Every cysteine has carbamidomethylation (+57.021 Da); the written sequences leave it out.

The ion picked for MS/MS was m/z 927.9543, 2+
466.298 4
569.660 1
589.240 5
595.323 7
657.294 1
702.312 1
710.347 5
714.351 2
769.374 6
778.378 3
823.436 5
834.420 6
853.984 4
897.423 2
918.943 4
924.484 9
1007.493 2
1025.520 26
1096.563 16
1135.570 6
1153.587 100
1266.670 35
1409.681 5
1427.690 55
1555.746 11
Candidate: GELQ[Deamidated]CIGATTLDEYRK (50%) or GELQ[Deamidated]CIGATTIDEYRK (50%)
The sequence fits with Ile and with Leu.
Peak assignments for the leading candidate: 595.323 [y4] | 710.347 [y5] | 823.436 [y6] | 924.484 [y7] | 1025.520 [y8] | 1096.563 [y9] | 1153.587 [y10] | 1266.670 [y11] | 1555.746 [y13] | 778.378 [y13++] | 589.240 [b5] | 702.312 [b6] | 1135.570 [y10-H2O] | 1409.681 [y12-NH3] | 769.374 [y13-H2O++] | 918.943 [precursor-H2O++]

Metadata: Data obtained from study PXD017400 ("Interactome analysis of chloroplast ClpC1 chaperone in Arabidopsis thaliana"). Organism of origin: Arabidopsis thaliana. Strep-Tactin XT affinity purification, SDS-PAGE, 6 gel slices per lane, in-gel trypsin digestion, nanoLC C18 100 min gradient, Q Exactive data-dependent MS/MS. Experimental condition: material: rosette leaf, StrepTactin affinity eluate. Digestion enzyme: trypsin. Note that the instrument was Q Exactive.